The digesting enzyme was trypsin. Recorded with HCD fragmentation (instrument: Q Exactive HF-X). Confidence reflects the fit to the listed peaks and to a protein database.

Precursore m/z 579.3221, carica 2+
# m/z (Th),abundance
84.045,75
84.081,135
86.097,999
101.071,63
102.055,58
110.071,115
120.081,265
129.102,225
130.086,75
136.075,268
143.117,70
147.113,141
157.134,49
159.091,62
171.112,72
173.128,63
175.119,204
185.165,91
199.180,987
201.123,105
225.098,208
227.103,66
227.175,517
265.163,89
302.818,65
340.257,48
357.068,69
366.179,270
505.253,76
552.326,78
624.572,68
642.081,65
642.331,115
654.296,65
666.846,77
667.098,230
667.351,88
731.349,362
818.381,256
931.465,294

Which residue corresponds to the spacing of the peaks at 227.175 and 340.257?
Here the gap is 113.082, a match for leucine or isoleucine (L/I) with its residue mass of 113.084.

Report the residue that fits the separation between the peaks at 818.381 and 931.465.
The gap amounts to 113.084; the matching residue is leucine or isoleucine (L/I) at residue mass 113.084.

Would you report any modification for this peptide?
No, none.

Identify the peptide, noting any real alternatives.
LILSPEMQAR
How sure: high

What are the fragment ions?
86.10 imm(L/I); 199.18 a2; 227.18 b2; 731.35 y6; 931.47 y8; 366.18 y6(2+); 818.38 y7; 175.12 y1; 201.12 int LS; 505.25 y4; 84.05 imm(E-H2O); 227.10 int PE; 101.07 imm(Q); 173.13 int LS-CO; 102.06 imm(E); 340.26 b3